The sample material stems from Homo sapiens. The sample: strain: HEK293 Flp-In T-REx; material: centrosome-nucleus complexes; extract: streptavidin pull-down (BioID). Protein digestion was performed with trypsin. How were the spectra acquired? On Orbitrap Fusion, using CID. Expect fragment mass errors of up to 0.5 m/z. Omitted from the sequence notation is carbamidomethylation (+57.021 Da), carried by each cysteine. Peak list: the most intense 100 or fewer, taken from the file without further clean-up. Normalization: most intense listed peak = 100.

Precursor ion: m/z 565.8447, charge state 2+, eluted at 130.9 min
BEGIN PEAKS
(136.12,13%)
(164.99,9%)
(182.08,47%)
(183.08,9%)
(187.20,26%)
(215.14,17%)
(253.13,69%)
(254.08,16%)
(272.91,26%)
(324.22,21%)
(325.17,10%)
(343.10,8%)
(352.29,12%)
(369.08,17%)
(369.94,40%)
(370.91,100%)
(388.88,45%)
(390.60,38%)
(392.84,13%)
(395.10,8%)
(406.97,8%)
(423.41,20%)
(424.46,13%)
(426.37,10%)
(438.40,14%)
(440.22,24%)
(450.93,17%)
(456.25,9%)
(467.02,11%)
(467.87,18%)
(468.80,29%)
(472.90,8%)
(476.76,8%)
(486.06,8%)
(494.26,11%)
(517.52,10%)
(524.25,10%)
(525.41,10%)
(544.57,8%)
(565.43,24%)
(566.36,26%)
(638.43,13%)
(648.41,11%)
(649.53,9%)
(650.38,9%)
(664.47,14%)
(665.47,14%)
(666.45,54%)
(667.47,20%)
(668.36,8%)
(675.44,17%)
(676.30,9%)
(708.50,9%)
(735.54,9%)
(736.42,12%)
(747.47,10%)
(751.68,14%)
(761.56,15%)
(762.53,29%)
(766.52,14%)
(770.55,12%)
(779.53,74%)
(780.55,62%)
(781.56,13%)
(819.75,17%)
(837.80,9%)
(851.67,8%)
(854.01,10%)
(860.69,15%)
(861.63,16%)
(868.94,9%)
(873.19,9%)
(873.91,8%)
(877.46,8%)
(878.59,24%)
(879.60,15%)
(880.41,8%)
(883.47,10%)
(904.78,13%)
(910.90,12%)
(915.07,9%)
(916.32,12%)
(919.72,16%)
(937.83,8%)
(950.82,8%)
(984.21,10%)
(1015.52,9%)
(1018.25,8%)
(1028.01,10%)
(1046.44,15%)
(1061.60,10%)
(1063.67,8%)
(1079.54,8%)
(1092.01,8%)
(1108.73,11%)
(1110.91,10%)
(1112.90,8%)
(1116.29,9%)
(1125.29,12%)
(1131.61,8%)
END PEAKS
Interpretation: TLAGLPLLVAY
ID confidence: 0.99
Modified residues: none | Share of listed intensity explained: 25% | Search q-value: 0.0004 | Source protein: Eukaryotic translation initiation factor 5B (EIF5B, O60841) | Neutral mass: 1129.675 Da
Interpreted peaks: 182.08 y(1), 253.13 y(2), 352.29 y(3), 675.44 y(6), 215.14 b(2), 343.10 b(4), 456.25 b(5), 666.45 b(7), 779.53 b(8), 878.59 b(9), 648.41 b(7)-H2O, 187.20 a(2), 136.12 immonium Y, 667.47 b(7) isotope, 676.30 y(6) isotope, 879.60 b(9) isotope